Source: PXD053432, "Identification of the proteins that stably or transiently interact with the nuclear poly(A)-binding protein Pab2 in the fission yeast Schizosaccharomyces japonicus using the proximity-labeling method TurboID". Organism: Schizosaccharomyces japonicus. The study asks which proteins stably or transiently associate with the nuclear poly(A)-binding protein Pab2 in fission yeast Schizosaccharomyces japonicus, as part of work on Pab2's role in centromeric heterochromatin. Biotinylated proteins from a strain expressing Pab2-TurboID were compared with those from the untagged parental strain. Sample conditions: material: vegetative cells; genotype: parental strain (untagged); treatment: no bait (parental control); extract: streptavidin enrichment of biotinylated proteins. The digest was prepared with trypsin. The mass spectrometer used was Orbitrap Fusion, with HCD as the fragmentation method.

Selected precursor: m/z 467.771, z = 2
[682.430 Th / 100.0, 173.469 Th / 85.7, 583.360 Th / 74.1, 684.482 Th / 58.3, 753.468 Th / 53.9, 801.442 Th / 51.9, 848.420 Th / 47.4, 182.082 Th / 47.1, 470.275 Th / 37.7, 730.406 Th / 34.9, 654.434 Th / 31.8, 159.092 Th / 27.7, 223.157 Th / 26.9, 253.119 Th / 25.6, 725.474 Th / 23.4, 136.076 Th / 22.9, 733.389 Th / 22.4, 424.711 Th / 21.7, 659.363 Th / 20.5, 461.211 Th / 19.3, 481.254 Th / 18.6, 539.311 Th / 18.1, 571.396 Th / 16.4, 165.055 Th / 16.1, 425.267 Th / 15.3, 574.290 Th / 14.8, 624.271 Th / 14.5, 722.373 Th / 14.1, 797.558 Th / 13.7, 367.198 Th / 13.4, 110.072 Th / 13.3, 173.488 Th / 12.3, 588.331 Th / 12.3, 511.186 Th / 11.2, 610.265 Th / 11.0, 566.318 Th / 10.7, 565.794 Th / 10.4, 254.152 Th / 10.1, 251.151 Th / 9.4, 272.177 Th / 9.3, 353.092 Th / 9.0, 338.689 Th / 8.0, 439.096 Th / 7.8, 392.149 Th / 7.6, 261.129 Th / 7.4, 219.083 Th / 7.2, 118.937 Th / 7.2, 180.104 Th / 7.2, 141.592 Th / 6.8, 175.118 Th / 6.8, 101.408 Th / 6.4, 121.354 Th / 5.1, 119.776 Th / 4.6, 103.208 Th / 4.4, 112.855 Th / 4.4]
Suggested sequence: RVVDLVAY (confidence 95%)
Modifications: none
Molecular formula: C43H71N11O12
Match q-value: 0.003
Taxon: Schizosaccharomyces japonicus
Specificity: one end was not made by the enzyme
Stretches of unproven order: R1-D4
Fragment assignments:
y1 182.082
y2 253.119
b4 470.275
b5 583.360
b6 682.430
b7 753.468
a6 654.434
a7 725.474
immonium Y 136.076